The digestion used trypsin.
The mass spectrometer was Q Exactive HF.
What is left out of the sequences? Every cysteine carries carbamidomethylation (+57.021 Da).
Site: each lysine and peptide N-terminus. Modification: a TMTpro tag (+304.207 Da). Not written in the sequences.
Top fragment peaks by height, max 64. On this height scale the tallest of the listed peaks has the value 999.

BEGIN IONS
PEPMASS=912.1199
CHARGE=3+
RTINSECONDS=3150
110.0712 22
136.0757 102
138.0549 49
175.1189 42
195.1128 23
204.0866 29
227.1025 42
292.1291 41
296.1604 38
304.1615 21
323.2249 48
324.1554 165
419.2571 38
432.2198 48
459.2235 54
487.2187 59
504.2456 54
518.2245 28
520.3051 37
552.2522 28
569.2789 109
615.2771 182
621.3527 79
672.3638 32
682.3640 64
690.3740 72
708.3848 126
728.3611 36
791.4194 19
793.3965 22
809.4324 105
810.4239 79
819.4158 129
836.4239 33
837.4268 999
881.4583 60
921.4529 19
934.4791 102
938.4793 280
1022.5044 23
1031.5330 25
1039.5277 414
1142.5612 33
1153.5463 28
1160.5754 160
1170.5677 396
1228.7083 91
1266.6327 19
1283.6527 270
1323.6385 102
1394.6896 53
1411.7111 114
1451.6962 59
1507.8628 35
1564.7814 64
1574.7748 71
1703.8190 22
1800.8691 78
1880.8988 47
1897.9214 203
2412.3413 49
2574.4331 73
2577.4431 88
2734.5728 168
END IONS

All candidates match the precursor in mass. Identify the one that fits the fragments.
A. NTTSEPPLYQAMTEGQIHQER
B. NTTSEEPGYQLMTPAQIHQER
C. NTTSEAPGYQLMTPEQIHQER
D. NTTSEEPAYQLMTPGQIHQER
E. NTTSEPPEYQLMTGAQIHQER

Select E (NTTSEPPEYQLMTGAQIHQER). b and y ion matches: 16 for A, 14 for B, 12 for C, 13 for D and 27 for E.

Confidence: 99%
Peak annotations: 837.43 b(5) | 1039.53 y(9) | 1170.57 y(10) | 938.48 y(8) | 1283.65 y(11) | 1897.92 y(16) | 615.28 internal PPEYQ | 324.16 internal EPP | 1160.58 b(8) | 819.42 b(5)-H2O | 708.38 b(4) | 1411.71 y(12) | 569.28 y(4) | 809.43 a(5) | 136.08 imm Y | 934.48 b(6) | 1323.64 b(9) | 810.42 y(6) | 621.35 b(3) | 1800.87 y(15) | 690.37 b(4)-H2O | 1574.77 y(13) | 1564.78 b(11) | 682.36 y(5) | 881.46 y(7) | 487.22 internal PPEY | 1451.70 b(10) | 1394.69 y(12)-NH3 | 432.22 y(3) | 1880.90 y(16)-NH3 | 227.10 internal EP | 175.12 y(1) | 292.13 internal YQ | 419.26 b(1) | 520.31 b(2) | 728.36 internal PPEYQL | 1142.56 b(8)-H2O | 552.25 y(4)-NH3 | 1153.55 y(10)-NH3 | 518.22 internal PEYQ | 1031.53 b(7) | 1022.50 y(9)-NH3 | 195.11 internal PP | 1703.82 y(14) | 110.07 imm H | 793.40 y(6)-NH3 | 304.16 y(2) | 921.45 y(8)-NH3 | 1266.63 y(11)-NH3